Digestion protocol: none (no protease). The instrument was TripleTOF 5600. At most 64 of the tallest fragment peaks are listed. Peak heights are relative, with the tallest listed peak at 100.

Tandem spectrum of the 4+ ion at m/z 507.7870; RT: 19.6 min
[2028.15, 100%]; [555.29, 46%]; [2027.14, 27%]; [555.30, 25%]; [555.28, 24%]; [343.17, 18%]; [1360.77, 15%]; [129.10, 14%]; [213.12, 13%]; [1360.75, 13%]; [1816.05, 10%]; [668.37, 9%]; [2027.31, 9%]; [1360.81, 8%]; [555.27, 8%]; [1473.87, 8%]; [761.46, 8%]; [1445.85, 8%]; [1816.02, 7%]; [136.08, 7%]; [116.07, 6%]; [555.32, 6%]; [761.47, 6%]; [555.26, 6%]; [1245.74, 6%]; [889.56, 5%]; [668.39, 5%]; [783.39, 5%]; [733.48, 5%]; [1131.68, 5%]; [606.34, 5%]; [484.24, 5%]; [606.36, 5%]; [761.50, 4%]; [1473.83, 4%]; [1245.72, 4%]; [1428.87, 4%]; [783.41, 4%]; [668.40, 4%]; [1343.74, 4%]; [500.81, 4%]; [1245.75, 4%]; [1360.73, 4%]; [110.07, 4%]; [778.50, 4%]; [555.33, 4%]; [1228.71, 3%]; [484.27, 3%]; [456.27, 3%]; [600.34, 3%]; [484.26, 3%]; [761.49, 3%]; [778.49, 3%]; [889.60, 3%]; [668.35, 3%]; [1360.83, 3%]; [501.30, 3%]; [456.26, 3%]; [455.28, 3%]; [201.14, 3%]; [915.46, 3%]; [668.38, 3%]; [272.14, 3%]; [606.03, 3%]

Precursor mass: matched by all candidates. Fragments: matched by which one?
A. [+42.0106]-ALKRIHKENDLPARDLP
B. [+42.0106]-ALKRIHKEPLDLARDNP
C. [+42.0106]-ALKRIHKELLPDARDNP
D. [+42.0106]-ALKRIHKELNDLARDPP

Answer: D
Matched b and y ions: 5 for A, 4 for B, 5 for C and 13 for D.

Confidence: 0.98
Explained peaks: 555.29 = y5, 343.17 = int ARD, 1360.77 = b11, 213.12 = y2, 668.37 = y6, 1473.87 = b12, 1445.85 = a12, 1816.02 = b15, 116.07 = y1, 761.47 = b6, 1245.74 = b10, 889.56 = b7, 1131.68 = b9, 783.41 = y7, 1343.74 = b11-NH3, 500.81 = b8-H2O^2, 1228.71 = b10-NH3, 484.26 = y4, 501.30 = b8-NH3^2, 456.26 = int DLAR